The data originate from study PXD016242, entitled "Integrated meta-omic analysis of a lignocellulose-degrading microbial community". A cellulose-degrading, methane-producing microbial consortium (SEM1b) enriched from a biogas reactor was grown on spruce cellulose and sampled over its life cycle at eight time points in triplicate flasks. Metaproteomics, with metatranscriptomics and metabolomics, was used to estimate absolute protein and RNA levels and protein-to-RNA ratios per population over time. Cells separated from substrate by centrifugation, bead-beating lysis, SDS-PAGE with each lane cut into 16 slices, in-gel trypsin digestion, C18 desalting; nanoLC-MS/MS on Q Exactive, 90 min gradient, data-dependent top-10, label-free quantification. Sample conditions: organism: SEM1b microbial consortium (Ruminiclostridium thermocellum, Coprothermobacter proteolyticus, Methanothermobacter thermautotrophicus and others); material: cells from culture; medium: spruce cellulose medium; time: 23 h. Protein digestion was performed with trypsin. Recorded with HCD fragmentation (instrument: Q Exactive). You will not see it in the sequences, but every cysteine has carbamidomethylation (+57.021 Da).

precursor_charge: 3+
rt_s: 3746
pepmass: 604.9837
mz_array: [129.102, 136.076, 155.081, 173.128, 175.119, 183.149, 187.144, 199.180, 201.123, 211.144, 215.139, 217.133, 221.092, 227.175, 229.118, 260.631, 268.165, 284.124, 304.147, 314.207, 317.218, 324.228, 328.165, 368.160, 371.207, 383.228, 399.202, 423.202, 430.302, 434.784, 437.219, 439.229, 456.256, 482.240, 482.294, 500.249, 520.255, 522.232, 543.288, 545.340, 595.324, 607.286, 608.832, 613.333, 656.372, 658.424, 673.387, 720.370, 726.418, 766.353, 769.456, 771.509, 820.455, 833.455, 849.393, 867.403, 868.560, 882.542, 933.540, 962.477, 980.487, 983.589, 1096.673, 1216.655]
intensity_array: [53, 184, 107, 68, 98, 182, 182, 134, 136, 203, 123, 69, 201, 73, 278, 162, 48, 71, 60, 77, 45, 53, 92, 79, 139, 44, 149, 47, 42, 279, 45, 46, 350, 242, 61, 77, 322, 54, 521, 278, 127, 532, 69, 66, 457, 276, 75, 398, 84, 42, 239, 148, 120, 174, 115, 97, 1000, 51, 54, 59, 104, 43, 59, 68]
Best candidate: YGFPGPFTILISPTM(+15.99)R
Assignment confidence: firm
Modified residues: oxidation on M15 | Elemental formula: C86H129N19O22S | Error: +0.7 ppm | Backbone bonds with an ion: 11 of 15 | Source protein: Fe-S oxidoreductase (COPRO5265_1239, B5Y9U8) | Protein positions: 101-116 | Protein's organism: Coprothermobacter proteolyticus | Order not fixed by the main ion series: Y1-G2, P4-G5, P6-F7, T14-M15
Identified fragments:
m/z 136.076: Y immonium
m/z 175.119: y1
m/z 221.092: b2
m/z 260.631: y4²⁺
m/z 304.147: y5²⁺
m/z 314.207: int LIS
m/z 368.160: b3
m/z 399.202: int FPGP
m/z 423.202: y3
m/z 456.256: y4-CH4SO
m/z 500.249: int PGPFT
m/z 520.255: y4
m/z 522.232: b5
m/z 543.288: y5-CH4SO
m/z 607.286: y5
m/z 613.333: int PGPFTI
m/z 656.372: y6-CH4SO
m/z 720.370: y6
m/z 766.353: b7
m/z 769.456: y7-CH4SO
m/z 833.455: y7
m/z 849.393: b8-H2O
m/z 867.403: b8
m/z 882.542: y8-CH4SO
m/z 962.477: b9-H2O
m/z 980.487: b9
m/z 983.589: y9-CH4SO
Apparently also in the isolation window: IDIPLIGIISR, 2+, precursor 605.38. Ions: b2 229.118, y5 545.340, y6 658.424, y7 771.509, y8 868.560, y10 1096.673